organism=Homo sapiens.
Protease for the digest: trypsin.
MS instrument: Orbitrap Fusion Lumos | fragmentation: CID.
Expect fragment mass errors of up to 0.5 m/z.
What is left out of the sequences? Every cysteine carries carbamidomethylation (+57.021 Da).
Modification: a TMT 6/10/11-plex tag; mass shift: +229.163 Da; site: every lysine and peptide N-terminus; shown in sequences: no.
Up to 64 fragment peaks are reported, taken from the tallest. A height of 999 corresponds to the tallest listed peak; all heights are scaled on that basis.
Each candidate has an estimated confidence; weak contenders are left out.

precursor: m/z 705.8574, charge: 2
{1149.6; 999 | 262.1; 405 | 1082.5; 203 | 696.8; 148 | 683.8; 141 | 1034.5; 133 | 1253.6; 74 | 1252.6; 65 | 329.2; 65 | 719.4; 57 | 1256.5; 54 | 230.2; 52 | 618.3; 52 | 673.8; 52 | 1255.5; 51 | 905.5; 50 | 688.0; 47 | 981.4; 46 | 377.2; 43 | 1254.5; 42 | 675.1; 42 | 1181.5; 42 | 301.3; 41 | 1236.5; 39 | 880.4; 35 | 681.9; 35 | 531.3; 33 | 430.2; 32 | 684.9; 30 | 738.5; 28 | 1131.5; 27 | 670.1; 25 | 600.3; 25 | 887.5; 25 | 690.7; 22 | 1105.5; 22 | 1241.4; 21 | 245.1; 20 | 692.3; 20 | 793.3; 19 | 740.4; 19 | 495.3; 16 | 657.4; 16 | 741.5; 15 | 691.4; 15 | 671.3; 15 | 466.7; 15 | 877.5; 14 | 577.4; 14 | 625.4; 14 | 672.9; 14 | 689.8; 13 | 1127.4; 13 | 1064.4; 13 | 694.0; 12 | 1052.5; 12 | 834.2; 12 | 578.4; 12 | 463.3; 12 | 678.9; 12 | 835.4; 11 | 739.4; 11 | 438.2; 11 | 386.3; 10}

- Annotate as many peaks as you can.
  262.1 is y2 +SR | 377.2 is y3 +D | 880.4 is y7 | 981.4 is y8 +T | 1082.5 is y9 +T | 329.2 is b1 +V | 430.2 is b2 +T | 531.3 is b3 +T | 618.3 is b4 +S | 719.4 is b5 +T | 905.5 is b6 +W | 1034.5 is b7 +E | 1149.6 is b8 +D | 1236.5 is b9 +S | 245.1 is y2-NH3 | 600.3 is b4-H2O | 887.5 is b6-H2O | 1131.5 is b8-H2O | 301.3 is a1 | 696.8 is parent-H2O(2+)

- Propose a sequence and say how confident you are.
  VTTSTWEDSR
Match confidence: 99%

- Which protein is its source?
  Zinc finger protein 106 (ZNF106, Q9H2Y7), residues 1396 to 1405.

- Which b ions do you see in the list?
  b1, b2, b3, b4, b5, b6, b7, b8 and b9.

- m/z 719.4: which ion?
  m/z 719.4 is b5: the first 5 residues (VTTST), charge 1+.

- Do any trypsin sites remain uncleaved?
  The peptide contains none.